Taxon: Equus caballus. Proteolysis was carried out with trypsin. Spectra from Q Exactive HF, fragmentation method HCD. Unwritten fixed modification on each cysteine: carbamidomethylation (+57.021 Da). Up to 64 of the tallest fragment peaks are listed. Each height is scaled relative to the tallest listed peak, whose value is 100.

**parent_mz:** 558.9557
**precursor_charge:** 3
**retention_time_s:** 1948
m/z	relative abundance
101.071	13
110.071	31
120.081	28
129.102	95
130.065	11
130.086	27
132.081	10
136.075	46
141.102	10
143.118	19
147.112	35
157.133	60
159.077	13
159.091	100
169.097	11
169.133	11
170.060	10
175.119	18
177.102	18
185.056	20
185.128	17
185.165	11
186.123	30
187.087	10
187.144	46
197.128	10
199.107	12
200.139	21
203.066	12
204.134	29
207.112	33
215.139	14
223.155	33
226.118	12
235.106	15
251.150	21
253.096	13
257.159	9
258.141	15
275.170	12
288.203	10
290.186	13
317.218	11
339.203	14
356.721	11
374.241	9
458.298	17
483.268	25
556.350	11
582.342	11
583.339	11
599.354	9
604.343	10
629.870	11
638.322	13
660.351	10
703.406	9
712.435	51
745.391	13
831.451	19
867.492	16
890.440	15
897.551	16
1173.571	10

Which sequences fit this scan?
1. DDWM[Oxidation]TLGKPQIVQK (confidence 0.99)

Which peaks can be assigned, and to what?
147.11 [y1+ +K], 275.17 [y2+ +Q], 374.24 [y3+ +V], 712.44 [y6+ +PQI], 356.72 [y6++], 897.55 [y8+ +GK], 556.35 [y10++ +TL], 629.87 [y11++ +M[Oxidation]], 129.10 [y1-H2O+], 130.09 [y1-NH3+], 257.16 [y2-H2O+], 258.14 [y2-NH3+], 203.07 [a2+], 339.20 [int. PQI], 101.07 [imm. Q], 159.09 [imm. W]

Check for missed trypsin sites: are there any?
Missed cleavages: none.

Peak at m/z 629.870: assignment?
The annotation at m/z 629.870 is y11++, which stands for the last 11 residues (MTLGKPQIVQK), charge 2+.

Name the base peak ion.
That's imm. W at m/z 159.091, in other words the immonium ion of tryptophan.